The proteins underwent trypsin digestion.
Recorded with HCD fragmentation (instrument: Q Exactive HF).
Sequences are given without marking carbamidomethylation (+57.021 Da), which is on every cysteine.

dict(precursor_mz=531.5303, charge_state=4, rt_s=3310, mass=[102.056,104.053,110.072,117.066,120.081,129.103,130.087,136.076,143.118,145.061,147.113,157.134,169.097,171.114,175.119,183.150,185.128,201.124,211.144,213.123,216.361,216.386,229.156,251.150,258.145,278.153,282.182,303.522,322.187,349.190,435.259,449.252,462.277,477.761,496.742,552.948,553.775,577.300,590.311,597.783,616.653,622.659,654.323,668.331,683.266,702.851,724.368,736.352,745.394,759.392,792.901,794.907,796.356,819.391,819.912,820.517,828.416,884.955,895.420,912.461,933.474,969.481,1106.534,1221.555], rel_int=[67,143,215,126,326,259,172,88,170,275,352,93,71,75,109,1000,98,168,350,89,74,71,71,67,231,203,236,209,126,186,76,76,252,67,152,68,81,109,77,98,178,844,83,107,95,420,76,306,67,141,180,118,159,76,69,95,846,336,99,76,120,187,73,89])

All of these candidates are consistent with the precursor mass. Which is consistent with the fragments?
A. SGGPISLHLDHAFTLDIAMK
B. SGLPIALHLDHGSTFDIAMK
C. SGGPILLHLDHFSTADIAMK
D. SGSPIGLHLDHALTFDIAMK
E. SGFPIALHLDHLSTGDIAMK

Chosen: B (SGLPIALHLDHGSTFDIAMK).

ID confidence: 0.99
Labelled peaks: y(1) = 147.113, y(2) = 278.153, y(3) = 349.190, y(4) = 462.277, y(5) = 577.300, y(6) = 724.368, y(8) = 912.461, y(9) = 969.481, y(10) = 1106.534, y(10)(2+) = 553.775, y(11) = 1221.555, y(13)(2+) = 736.352, y(14)(2+) = 792.901, y(15)(2+) = 828.416, y(16)(2+) = 884.955, y(16)(3+) = 590.311, y(17)(2+) = 933.474, y(17)(3+) = 622.659, b(2) = 145.061, b(3) = 258.145, y(1)-18 = 129.103, y(1)-17 = 130.087, y(8)-17 = 895.420, y(15)-17(2+) = 819.912, a(2) = 117.066, GL-28 internal = 143.118, IA-28 internal = 157.134, GL internal = 171.114, LP-28 internal = 183.150, IA internal = 185.128, LP internal = 211.144, LH internal = 251.150, PIA internal = 282.182, ALH internal = 322.187, Imm-M = 104.053, Imm-H = 110.072, Imm-F = 120.081